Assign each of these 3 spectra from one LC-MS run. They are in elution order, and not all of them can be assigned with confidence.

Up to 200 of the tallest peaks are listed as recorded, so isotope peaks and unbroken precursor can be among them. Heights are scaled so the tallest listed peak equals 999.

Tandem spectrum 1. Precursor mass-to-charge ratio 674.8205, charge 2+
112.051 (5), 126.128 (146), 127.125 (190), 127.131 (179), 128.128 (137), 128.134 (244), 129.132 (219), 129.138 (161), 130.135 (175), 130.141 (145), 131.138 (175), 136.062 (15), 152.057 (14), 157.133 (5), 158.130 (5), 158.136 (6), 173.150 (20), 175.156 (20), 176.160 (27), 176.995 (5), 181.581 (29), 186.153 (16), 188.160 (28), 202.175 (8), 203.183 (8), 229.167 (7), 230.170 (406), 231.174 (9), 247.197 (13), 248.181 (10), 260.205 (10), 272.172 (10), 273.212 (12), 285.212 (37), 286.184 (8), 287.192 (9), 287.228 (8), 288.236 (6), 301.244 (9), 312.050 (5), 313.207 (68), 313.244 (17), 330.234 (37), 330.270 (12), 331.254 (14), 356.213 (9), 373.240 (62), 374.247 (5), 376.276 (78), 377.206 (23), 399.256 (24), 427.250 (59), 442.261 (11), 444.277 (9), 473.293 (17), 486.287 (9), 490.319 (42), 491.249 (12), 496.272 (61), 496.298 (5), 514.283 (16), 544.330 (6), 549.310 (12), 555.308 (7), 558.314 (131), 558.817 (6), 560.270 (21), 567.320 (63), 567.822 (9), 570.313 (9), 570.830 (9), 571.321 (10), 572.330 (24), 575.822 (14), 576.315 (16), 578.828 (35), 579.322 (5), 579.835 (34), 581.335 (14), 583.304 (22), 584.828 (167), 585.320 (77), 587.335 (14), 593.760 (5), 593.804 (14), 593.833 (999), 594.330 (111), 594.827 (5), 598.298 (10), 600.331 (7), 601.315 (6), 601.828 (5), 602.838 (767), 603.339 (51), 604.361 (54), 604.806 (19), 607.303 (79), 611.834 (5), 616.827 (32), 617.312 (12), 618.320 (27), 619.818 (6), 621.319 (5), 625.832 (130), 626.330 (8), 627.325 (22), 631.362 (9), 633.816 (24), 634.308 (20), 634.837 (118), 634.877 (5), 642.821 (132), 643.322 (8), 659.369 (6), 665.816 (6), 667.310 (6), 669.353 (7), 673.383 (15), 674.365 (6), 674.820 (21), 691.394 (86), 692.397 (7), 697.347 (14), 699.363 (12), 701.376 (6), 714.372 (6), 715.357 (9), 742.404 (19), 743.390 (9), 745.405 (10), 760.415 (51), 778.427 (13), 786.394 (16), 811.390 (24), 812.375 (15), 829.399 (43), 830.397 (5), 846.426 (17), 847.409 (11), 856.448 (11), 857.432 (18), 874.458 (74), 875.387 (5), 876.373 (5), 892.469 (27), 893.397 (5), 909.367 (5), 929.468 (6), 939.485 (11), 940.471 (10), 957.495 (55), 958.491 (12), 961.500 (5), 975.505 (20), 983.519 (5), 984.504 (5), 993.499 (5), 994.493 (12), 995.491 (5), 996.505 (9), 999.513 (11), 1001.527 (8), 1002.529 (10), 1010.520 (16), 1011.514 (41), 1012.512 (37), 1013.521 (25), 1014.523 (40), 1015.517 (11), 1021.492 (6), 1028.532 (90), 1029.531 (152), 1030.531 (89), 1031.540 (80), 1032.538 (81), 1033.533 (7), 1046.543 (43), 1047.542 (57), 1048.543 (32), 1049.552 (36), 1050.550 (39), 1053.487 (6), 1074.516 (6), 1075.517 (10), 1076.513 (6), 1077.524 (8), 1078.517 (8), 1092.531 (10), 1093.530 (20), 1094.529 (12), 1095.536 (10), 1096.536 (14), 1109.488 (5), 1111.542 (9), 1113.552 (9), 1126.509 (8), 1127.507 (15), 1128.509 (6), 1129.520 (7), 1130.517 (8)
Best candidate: (tmt)-M(ox)NS(ph)SNNK(tmt)
ID confidence: 0.90
Not ruled out: none found
Cleavages seen: 6 of 6 | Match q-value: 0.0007 | Source protein: Uncharacterized protein (PF3D7_1206300, A0A143ZZM5)
Peak annotations:
mz,ion
126.128,tag reporter
127.125,tag reporter
127.131,tag reporter
128.128,tag reporter
128.134,tag reporter
129.132,tag reporter
129.138,tag reporter
130.135,tag reporter
130.141,tag reporter
131.138,tag reporter
230.170,whole tag
231.174,whole tag 13C
376.276,y1
377.206,b1
427.250,b2-CH4SO
473.293,y2-NH3
490.319,y2
491.249,b2
560.270,b3-H3PO4
587.335,y3-NH3
604.361,y3
625.832,p-H3PO4++
626.330,p-H3PO4++ 13C
642.821,p-CH4SO++
643.322,p-CH4SO++ 13C
665.816,p-H2O++
673.383,y4-H2O
674.820,p++
691.394,y4
692.397,y4 13C
760.415,y5-H3PO4
874.458,y6-H3PO4
875.387,b6-H3PO4
909.367,b6-CH4SO

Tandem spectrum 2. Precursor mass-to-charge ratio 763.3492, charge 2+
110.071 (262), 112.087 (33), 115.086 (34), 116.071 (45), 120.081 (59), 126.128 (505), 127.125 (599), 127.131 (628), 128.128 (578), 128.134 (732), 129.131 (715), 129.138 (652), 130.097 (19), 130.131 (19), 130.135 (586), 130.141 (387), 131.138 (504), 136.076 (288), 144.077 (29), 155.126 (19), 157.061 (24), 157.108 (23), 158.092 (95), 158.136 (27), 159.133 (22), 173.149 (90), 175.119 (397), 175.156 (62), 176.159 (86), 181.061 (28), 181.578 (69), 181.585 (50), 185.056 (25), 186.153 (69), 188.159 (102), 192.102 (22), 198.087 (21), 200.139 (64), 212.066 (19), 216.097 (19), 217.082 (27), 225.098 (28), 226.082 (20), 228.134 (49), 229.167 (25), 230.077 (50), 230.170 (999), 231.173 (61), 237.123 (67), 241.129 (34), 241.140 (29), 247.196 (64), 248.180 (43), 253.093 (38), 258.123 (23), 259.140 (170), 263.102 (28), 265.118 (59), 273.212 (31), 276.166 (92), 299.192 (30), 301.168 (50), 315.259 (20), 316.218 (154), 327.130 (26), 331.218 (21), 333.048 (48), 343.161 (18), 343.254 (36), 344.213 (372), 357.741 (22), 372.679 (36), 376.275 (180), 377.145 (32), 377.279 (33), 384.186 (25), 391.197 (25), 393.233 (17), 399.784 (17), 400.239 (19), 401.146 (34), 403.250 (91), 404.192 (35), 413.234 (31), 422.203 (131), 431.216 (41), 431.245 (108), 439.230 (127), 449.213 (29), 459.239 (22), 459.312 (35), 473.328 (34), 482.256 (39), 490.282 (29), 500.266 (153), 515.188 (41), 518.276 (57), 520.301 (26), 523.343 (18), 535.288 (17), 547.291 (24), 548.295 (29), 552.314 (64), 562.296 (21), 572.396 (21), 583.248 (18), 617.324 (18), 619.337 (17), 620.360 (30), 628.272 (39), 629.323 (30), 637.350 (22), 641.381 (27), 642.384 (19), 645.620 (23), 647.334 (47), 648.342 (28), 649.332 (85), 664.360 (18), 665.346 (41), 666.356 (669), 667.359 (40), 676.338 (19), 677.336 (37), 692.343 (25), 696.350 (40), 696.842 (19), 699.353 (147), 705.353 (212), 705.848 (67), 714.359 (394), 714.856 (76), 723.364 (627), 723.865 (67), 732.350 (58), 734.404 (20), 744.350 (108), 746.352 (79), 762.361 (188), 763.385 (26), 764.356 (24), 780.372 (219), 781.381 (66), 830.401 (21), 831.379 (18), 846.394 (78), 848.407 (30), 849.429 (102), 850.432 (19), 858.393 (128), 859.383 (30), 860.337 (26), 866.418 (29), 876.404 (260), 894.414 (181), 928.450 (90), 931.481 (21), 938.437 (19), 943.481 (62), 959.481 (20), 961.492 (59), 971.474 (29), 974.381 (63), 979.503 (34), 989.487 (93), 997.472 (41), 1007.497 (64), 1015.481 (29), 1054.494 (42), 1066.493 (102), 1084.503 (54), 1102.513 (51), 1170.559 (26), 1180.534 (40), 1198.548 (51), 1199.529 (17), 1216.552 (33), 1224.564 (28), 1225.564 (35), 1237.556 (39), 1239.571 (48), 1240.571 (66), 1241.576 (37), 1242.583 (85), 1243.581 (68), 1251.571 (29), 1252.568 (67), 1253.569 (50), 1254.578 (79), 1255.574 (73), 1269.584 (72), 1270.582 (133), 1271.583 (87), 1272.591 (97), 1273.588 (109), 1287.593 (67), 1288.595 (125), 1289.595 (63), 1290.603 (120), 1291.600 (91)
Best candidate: (tmt)-NSS(ph)FDNIYTR
ID confidence: 0.99
Not ruled out: none found
Cleavages seen: 9 of 9 | Source protein: Metacaspase-2 (MCA2, Q8IL84)
Peak annotations:
mz,ion
112.087,immonium R-NH3
120.081,immonium F
126.128,tag reporter
127.125,tag reporter
127.131,tag reporter
128.128,tag reporter
128.134,tag reporter
129.131,tag reporter
129.138,tag reporter
130.131,tag reporter
130.135,tag reporter
130.141,tag reporter
131.138,tag reporter
136.076,immonium Y
157.108,y1-H2O
158.092,y1-NH3
175.119,y1
230.170,whole tag
231.173,whole tag 13C
259.140,y2-NH3
276.166,y2
316.218,a1
343.161,internal-DNI
344.213,b1
377.145,internal-FDN
391.197,y6++
403.250,a2
413.234,b2-H2O
422.203,y3-NH3
431.245,b2
439.230,y3
500.266,b3-H3PO4
535.288,y4-NH3
552.314,y4
647.334,b4-H3PO4
648.342,b4-H3PO4 13C
649.332,y5-NH3
666.356,y5
667.359,y5 13C
714.359,p-H3PO4++
714.856,p-H3PO4++ 13C
860.337,b5
876.404,b6-H3PO4
928.450,y7
974.381,b6
989.487,b7-H3PO4
997.472,y8-H3PO4
1084.503,y9-H3PO4

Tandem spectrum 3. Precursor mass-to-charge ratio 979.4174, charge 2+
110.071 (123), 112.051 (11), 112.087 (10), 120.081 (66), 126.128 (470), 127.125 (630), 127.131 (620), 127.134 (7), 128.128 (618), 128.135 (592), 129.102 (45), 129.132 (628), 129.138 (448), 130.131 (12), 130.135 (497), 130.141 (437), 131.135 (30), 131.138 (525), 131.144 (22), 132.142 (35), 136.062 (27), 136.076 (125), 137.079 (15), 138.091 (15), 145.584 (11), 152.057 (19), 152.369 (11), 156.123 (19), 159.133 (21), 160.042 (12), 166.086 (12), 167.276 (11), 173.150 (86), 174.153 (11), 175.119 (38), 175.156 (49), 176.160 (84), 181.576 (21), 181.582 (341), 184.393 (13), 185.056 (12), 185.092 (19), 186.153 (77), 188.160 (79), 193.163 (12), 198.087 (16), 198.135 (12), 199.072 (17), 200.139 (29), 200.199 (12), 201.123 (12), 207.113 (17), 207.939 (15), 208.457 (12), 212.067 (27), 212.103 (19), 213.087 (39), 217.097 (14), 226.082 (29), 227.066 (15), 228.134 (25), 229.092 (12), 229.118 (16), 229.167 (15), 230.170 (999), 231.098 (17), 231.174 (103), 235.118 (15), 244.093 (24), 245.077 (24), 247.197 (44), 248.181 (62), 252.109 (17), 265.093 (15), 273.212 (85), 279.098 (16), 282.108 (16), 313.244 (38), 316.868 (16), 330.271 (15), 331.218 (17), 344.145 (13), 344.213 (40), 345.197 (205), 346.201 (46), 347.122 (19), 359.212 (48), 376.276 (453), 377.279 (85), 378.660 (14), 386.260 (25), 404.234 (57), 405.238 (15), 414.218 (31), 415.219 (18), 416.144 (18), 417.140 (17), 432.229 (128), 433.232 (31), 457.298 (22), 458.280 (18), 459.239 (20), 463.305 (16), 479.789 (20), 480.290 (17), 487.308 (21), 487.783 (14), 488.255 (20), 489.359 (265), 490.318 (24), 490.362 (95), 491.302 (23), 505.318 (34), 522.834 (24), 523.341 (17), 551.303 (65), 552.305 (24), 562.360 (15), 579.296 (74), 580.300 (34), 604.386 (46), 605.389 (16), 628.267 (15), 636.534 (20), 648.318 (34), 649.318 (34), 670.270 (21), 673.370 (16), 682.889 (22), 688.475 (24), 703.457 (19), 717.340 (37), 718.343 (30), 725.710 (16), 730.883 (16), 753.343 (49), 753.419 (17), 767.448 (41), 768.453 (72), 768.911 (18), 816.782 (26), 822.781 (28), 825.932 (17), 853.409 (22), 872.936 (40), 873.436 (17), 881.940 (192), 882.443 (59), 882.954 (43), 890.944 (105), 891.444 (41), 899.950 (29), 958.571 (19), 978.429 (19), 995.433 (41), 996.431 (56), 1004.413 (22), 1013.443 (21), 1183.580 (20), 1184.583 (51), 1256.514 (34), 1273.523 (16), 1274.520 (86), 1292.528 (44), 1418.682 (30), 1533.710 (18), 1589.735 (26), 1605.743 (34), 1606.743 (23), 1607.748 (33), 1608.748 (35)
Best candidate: (tmt)-DSFS(ph)S(ph)YDYDLK(tmt)
ID confidence: 0.45
Not ruled out: (tmt)-DSFS(ph)SY(ph)DYDLK(tmt), probability 0.25; (tmt)-DSFSS(ph)Y(ph)DYDLK(tmt), probability 0.15; (tmt)-DSFS(ph)SYDY(ph)DLK(tmt), probability 0.05
The site of the modification is ambiguous.
Source protein: Bromodomain protein, putative (PF3D7_1234100, Q8I581)
Peak annotations under the best match:
mz,ion
120.081,immonium F
126.128,tag reporter
127.125,tag reporter
127.131,tag reporter
127.134,tag reporter
128.128,tag reporter
128.135,tag reporter
129.132,tag reporter
129.138,tag reporter
130.131,tag reporter
130.135,tag reporter
130.141,tag reporter
131.135,tag reporter
131.138,tag reporter
131.144,tag reporter
132.142,tag reporter 13C
136.076,immonium Y
137.079,immonium Y 13C
230.170,whole tag
231.174,whole tag 13C
345.197,b1
346.201,b1 13C
376.276,y1
377.279,y1 13C
404.234,a2
405.238,a2 13C
414.218,b2-H2O
415.219,b2-H2O 13C
432.229,b2
433.232,b2 13C
489.359,y2
490.362,y2 13C
551.303,a3
552.305,a3 13C
579.296,b3
580.300,b3 13C
604.386,y3
605.389,y3 13C
648.318,b4-H3PO4
767.448,y4

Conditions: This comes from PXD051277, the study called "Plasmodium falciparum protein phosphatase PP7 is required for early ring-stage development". The sample was sourced from Plasmodium falciparum 3D7. The sample: strain: 3D7 DiCre PP7-HA:loxP; material: schizonts (saponin-lysed parasite pellet); medium: RPMI 1640 with Albumax II in human erythrocytes; extract: SMOAC phosphopeptide enrichment, basic reversed-phase fractionation; tmt channels: vehicle (DMSO) vs rapamycin-induced PP7 disruption, 5 each; fraction: fraction 4. Cleavage enzyme: trypsin. The measurements used Orbitrap Eclipse as the mass spectrometer and HCD for fragmentation.